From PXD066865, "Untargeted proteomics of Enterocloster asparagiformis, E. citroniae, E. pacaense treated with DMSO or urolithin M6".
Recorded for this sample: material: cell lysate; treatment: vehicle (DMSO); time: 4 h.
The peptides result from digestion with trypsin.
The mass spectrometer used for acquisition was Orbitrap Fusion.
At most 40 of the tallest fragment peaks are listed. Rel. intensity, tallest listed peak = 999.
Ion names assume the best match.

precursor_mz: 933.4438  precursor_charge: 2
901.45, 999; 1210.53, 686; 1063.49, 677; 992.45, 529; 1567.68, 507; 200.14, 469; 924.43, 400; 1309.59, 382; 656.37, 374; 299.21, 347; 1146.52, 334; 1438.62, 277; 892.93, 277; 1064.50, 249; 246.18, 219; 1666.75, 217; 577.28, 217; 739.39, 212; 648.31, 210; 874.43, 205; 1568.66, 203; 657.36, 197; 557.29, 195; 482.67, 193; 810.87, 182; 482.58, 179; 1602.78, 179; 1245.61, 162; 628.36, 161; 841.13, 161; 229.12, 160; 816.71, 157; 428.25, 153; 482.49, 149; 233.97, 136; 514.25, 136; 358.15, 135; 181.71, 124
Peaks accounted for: 246.18 is y2 +VK, 577.28 is y5 +SDE, 648.31 is y6 +A, 992.45 is y9 +SEQ, 1063.49 is y10 +A, 1210.53 is y11 +M[+15.9949], 1309.59 is y12 +V, 1438.62 is y13 +E, 1567.68 is y14 +E, 1666.75 is y15 +V, 200.14 is b2 +AK, 299.21 is b3 +V, 428.25 is b4 +E, 557.29 is b5 +E, 656.37 is b6 +V, 874.43 is b8 +M[+15.9949]A, 810.87 is b15^2, 1146.52 is y11-64, 628.36 is a6, 901.45 is precursor-64^2, 924.43 is precursor-18^2, 229.12 is VE internal
Top candidate: AKVEEVM[+15.9949]ASEQASDEVK
Conf.: 0.99
Lower-ranked matches: none
Modified residues: oxidation on M7 | Formula: C76H128N20O32S | Precursor error: +0.3 ppm | Cleavages seen: 10 of 16 | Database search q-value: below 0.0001 | Source protein: Pyruvate:ferredoxin oxidoreductase (nifJ, A0A3E2VL12) | Protein positions: 899-915 | Taxon: Enterocloster citroniae | Neutral mass: 1864.873 Da | Order not fixed by the main ion series: A1-K2, S9-Q11, S13-E15, V16-K17